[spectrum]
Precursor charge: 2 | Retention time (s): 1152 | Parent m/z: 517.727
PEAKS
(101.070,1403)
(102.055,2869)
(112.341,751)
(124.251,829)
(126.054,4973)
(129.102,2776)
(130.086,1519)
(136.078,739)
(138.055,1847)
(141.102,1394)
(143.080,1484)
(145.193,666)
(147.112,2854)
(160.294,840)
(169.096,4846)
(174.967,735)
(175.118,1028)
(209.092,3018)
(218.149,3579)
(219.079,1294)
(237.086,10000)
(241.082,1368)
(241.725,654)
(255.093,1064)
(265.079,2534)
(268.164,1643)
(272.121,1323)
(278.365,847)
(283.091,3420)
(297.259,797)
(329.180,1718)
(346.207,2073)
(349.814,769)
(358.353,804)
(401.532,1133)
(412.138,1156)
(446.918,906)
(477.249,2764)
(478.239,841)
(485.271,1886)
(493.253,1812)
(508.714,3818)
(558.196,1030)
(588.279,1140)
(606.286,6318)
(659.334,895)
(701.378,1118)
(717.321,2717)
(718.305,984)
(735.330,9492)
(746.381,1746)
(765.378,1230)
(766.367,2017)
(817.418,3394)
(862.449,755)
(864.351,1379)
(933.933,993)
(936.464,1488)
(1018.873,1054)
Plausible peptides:
#1 [Acetyl]-QEEEMQAK (high)
Calculated monoisotopic mass: 1033.4386 Da | Bond coverage: 6 of 7 | Organism: Homo sapiens | Precursor neutral mass: 1033.439 Da
Fragment assignments:
147.112  y1
218.149  y2
346.207  y3
477.249  y4
606.286  y5
735.330  y6
558.196  b4
129.102  y1-H2O
130.086  y1-NH3
329.180  y3-NH3
588.279  y5-H2O
717.321  y6-H2O
718.305  y6-NH3
283.091  b2-NH3
412.138  b3-NH3
143.080  a1
272.121  a2
508.714  prec-H2O++
101.070  immonium Q
102.055  immonium E

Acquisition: The sample comes from Homo sapiens. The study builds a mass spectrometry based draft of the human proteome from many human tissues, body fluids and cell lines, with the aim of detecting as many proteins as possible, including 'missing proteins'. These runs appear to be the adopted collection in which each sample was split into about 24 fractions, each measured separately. Proteolysis: trypsin. The data were collected using HCD fragmentation.